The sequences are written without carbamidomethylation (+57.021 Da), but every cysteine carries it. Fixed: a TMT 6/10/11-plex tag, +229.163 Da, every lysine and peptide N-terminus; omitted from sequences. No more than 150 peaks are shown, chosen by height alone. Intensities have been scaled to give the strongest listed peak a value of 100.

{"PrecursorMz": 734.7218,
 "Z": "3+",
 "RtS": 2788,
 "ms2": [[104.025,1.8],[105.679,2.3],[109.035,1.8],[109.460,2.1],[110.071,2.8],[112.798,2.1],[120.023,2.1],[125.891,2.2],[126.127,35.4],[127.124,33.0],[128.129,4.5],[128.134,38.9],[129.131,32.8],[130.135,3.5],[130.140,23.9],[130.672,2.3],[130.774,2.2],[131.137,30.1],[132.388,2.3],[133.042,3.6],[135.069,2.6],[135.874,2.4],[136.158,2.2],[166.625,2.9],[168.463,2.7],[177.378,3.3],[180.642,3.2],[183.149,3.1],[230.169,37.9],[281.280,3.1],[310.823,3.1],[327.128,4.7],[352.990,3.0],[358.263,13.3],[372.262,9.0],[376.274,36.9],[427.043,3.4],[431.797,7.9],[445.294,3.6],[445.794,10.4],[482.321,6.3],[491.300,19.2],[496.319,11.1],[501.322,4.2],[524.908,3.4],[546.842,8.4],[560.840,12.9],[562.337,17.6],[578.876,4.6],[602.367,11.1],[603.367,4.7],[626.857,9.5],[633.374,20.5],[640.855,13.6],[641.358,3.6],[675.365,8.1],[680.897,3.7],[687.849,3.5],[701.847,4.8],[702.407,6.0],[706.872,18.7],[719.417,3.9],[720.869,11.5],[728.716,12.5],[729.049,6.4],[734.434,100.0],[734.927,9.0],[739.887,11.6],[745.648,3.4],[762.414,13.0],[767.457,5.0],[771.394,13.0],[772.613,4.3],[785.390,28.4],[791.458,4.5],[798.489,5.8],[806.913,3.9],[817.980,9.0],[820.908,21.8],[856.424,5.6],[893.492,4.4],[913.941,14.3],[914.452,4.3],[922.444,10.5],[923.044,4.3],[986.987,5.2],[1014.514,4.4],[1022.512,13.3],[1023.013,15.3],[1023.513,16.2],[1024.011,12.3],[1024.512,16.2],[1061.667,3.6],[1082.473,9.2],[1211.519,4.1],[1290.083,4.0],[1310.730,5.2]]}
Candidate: KGVFTECCEAADK, 0.99
PTMs: only the fixed ones
Chemical formula: C86[13C]12H159N20[15N]3O29S2
Monoisotopic mass: 2201.1429 Da
Bond coverage: 10 of 12
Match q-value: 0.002
Protein match: Albumin (ALB, P49064)
Residues: 186-198
Organism: Felis catus
Neutral mass: 2201.144 Da
Peptide ends: one end was not made by the enzyme
Residues whose order the peaks leave open: K1-V3
What each peak is: reporter = 128.134, tag ion = 230.169, y1 = 376.274, reporter = 126.127, reporter = 127.124, reporter = 129.131, reporter = 131.137, b9²⁺ = 785.390, reporter = 130.140, b10²⁺ = 820.908, y4 = 633.374, y2 = 491.300, y3 = 562.337, b12²⁺ = 913.941, b7²⁺ = 640.855, y1-H2O = 358.263, y5 = 762.414, b6²⁺ = 560.840, prec-H2O³⁺ = 728.716, b8²⁺ = 720.869, b5²⁺ = 496.319, y6 = 922.444, b4²⁺ = 445.794, y7 = 1082.473, b3²⁺ = 372.262, prec-H2O³⁺ M+1 = 729.049, b11²⁺ = 856.424, reporter = 128.129, y8 = 1211.519, imm(C(cam)) = 133.042, b7²⁺ M+1 = 641.358, reporter = 130.135

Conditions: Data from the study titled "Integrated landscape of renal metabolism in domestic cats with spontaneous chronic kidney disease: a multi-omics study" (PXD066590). In terms of species, the sample is from Felis catus. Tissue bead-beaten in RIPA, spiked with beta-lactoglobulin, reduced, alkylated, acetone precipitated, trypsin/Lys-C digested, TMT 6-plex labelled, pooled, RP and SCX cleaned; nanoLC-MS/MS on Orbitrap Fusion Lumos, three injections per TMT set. Recorded for this sample: material: kidney cortex. Digestion was done with trypsin. Instrument = Orbitrap Fusion Lumos.